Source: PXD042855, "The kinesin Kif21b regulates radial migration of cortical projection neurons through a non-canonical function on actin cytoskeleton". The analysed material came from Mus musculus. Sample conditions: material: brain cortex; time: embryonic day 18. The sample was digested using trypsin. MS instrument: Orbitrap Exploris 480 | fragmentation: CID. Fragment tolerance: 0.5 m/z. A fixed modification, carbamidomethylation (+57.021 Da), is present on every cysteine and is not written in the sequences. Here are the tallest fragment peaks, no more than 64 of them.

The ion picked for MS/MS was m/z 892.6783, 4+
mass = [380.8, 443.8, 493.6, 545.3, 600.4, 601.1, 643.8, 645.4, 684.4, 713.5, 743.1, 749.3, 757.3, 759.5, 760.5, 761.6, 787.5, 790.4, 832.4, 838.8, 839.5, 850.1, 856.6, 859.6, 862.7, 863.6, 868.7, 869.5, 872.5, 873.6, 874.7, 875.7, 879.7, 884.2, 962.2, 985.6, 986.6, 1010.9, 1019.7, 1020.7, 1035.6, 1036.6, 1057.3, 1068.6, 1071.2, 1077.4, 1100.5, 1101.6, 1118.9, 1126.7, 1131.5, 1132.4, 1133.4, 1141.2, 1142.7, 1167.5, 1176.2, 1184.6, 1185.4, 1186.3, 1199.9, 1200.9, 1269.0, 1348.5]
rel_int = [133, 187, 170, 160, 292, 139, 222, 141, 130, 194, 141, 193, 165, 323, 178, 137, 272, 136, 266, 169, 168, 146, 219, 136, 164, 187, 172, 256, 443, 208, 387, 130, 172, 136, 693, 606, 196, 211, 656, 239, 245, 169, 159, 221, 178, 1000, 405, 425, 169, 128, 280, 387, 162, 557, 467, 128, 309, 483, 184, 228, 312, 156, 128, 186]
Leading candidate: TPEVTCVVVDVSQDDPEVQFTWYINNEQVR selected as M+1 (45%) / TPEVTCVVVDVSQDDPEVQ[+0.9840]FTWYINNEQVR (25%)
Measured neutral mass: 3566.684 Da (M+1 peak)
Fragment annotation for the leading candidate: 645.4 = y5; 759.5 = y6; 760.5 = y6 13C; 787.5 = b7; 862.7 = b16-H2O^2+; 872.5 = y7; 873.6 = y7 13C; 962.2 = y15^2+; 985.6 = b9 or b18^2+; 1019.7 = y16^2+; 1035.6 = y8; 1036.6 = y8 13C; 1077.4 = y17^2+; 1100.5 = b10; 1141.2 = y18^2+; 1184.6 = y19^2+; 1348.5 = b23^2+